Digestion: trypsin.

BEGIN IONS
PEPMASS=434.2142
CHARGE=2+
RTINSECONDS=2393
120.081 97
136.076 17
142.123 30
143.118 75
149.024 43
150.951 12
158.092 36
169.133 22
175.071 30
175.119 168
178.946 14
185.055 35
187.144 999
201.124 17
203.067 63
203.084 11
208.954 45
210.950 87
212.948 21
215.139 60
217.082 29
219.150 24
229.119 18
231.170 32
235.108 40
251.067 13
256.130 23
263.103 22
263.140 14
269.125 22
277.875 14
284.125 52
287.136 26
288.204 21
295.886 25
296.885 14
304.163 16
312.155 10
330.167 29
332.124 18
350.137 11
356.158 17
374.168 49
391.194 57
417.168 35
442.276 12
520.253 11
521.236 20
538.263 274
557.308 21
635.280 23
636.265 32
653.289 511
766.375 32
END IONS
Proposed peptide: TLDFSER
Posterior probability: 99%
Other candidates: n/a
Monoisotopic mass: 866.4134 Da
Matched intensity: 76%
Bonds covered: 6 of 6
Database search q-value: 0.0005
Organism: Salpingoeca rosetta
Residues whose order the peaks leave open: none
Assignments:
* 175.119 = y1 +R
* 304.163 = y2 +E
* 391.194 = y3 +S
* 538.263 = y4 +F
* 653.289 = y5 +D
* 766.375 = y6 +L
* 215.139 = b2 +TL
* 330.167 = b3 +D
* 158.092 = y1-17
* 287.136 = y2-17
* 374.168 = y3-17
* 520.253 = y4-18
* 521.236 = y4-17
* 635.280 = y5-18
* 636.265 = y5-17
* 312.155 = b3-18
* 187.144 = a2
* 201.124 = internal LD-28
* 217.082 = internal SE
* 229.119 = internal LD
* 235.108 = internal FS
* 263.103 = internal DF
* 332.124 = internal DFS-18
* 350.137 = internal DFS
* 120.081 = F immonium